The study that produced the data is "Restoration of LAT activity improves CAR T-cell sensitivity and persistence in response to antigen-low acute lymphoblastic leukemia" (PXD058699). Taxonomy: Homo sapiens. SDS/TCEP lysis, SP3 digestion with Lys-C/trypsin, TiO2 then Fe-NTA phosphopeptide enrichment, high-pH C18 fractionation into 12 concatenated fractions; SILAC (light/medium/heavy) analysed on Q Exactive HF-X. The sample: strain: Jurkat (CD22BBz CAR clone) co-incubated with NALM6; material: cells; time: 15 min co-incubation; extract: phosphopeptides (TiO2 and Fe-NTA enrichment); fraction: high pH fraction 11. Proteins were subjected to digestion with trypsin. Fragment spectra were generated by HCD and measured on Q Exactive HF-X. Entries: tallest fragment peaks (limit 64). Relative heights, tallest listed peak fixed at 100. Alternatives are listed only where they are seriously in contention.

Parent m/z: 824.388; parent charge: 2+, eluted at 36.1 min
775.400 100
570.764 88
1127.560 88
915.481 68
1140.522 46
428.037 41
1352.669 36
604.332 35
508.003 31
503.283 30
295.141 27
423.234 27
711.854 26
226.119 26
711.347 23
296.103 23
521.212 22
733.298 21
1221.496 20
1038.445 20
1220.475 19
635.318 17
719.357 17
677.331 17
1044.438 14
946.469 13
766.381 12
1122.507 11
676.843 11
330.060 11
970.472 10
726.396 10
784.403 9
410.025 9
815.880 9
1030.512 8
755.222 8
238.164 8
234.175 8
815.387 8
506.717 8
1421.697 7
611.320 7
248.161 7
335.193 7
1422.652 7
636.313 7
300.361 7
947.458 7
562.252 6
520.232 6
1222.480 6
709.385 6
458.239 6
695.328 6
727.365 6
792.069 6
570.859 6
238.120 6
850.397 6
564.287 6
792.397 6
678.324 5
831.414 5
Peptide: KS[+79.9663]PQPDPVDTPASTK
Estimated probability: 0.99
Protein match: Proliferation marker protein Ki-67 (MKI67, P46013); Neutral mass: 1646.761 Da; Termini: one end was not made by the enzyme; Stretches of unproven order: K1-S2, P3-Q4, P7-V8, P11-A12, T14-K15
Ions assigned:
775.400  parent-H3PO4++
1127.560  y11
915.481  y9
1352.669  y13
604.332  y6
503.283  y5
423.234  b4-H3PO4
711.854  y14-H3PO4++ iso1
226.119  internal PQ
711.347  y14-H3PO4++
296.103  b2
521.212  b4
733.298  b6
635.318  b6-H3PO4
719.357  y7
1044.438  b9
946.469  b9-H3PO4
676.843  y13++
815.880  parent-NH3++
1030.512  y10
815.387  parent-H2O++
1421.697  y14-H3PO4
248.161  y2
335.193  y3
458.239  y9++
564.287  y11++